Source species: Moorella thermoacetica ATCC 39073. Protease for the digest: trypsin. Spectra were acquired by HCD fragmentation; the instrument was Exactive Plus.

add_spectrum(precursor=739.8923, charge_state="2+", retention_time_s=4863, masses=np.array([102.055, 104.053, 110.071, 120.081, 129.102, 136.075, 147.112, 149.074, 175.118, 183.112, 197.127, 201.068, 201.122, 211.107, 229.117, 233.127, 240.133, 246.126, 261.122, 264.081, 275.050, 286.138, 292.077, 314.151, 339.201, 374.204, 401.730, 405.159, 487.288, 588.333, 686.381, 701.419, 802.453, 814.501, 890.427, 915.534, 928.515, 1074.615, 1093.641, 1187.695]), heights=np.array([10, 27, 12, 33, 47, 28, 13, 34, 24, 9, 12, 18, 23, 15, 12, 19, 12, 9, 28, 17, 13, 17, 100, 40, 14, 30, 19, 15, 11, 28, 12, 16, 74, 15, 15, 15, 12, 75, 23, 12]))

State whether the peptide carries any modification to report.
Yes, namely carbamidomethylation on C2.

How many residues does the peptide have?
Residues: 12.

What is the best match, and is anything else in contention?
{"MC[+57.0215]LPYLIAQLEK": "99%"}

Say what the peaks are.
y1+: 147.112
y5+: 588.333
y6+: 701.419
y7+: 814.501
y9+: 1074.615
y10+: 1187.695
b2+: 292.077
b3+: 405.159
y1-H2O+: 129.102
a2+: 264.081
int(LPY): 374.204
int(LPYL): 487.288
int(PYLIAQ): 686.381
immonium E: 102.055
immonium M: 104.053
immonium Y: 136.075

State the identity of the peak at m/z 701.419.
For m/z 701.419, the assignment is y6+: the last 6 residues (IAQLEK), charge 1+.

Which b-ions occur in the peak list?
b2 and b3.

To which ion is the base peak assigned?
For m/z 292.077, the assignment is b2+: the first 2 residues (MC), charge 1+.

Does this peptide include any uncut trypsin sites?
There are none.